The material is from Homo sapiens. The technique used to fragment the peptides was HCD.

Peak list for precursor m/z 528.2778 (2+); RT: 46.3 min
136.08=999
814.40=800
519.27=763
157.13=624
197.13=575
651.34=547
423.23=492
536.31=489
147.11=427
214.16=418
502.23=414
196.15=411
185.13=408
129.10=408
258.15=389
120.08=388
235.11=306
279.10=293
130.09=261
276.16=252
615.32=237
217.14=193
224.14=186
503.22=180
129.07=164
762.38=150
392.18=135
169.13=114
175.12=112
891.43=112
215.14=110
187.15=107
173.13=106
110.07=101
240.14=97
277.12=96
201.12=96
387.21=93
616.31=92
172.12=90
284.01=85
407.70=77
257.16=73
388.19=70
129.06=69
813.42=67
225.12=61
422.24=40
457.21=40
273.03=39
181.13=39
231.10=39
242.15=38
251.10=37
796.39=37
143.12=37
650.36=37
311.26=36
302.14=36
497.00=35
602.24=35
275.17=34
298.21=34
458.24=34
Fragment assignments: 147.11 is y1 +K, 276.16 is y2 +Q[Deamidated], 423.23 is y3 +F, 536.31 is y4 +I, 651.34 is y5 +D, 814.40 is y6 +Y, 407.70 is y6++, 242.15 is b2 +QI, 129.10 is y1-H2O, 130.09 is y1-NH3, 258.15 is y2-H2O, 796.39 is y6-H2O, 224.14 is b2-H2O, 225.12 is b2-NH3, 387.21 is b3-H2O, 388.19 is b3-NH3, 502.23 is b4-H2O, 503.22 is b4-NH3, 615.32 is b5-H2O, 762.38 is b6-H2O, 891.43 is b7-H2O, 214.16 is a2, 519.27 is prec-H2O++, 251.10 is internal YD-CO, 277.12 is internal FQ[Deamidated], 279.10 is internal YD, 392.18 is internal IYD, 120.08 is imm F, 136.08 is imm Y
Likeliest peptide: QIYDIFQ[Deamidated]K - confident, 99%
PTMs: deamidation on Q7
Formula: C50H74N10O15
Calculated mass: 1054.5335 Da
Error: +7.1 ppm
Backbone bonds with an ion: 6 of 7
Taxon: Homo sapiens
Residues the ladder does not order: Q1-I2